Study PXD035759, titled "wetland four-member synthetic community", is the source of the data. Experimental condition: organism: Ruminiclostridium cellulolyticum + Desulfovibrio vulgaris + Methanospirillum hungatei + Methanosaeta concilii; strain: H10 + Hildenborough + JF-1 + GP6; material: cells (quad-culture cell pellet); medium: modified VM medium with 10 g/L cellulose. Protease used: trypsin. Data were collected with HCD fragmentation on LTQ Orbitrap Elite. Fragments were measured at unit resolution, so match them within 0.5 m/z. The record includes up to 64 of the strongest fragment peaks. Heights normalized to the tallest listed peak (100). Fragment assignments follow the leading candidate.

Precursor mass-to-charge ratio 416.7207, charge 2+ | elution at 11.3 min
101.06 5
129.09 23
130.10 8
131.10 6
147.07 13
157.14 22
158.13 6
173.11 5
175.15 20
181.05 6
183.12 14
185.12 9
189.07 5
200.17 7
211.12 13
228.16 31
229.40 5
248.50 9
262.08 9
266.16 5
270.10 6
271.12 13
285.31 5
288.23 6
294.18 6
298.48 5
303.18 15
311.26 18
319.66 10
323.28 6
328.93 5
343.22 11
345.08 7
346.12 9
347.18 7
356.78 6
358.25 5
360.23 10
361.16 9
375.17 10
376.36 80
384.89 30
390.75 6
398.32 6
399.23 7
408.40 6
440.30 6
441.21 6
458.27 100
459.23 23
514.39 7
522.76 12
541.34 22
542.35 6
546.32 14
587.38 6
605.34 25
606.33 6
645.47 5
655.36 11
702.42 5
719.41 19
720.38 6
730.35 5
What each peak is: 175.15 = y_1, 458.27 = y_4, 605.34 = y_5, 303.18 = y_5²⁺, 719.41 = y_6, 360.23 = y_6²⁺, 228.16 = b_2, 375.17 = b_3, 157.14 = y_1-H2O, 343.22 = y_3-H2O, 440.30 = y_4-H2O, 587.38 = y_5-H2O, 702.42 = y_6-NH3, 211.12 = b_2-NH3, 358.25 = b_3-NH3, 541.34 = b_5-H2O, 200.17 = a_2, 459.23 = y_4+i, 606.33 = y_5+i, 720.38 = y_6+i
Possible peptides: {"LNM(ox)PSVR": 0.99}
Modifications: oxidation on M3
Calculated monoisotopic mass: 831.4273 Da
Precursor error: -0.5 ppm
Explained intensity: 45%
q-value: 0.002
Organism: Ruminiclostridium cellulolyticum
Residues the ladder does not order: P4-V6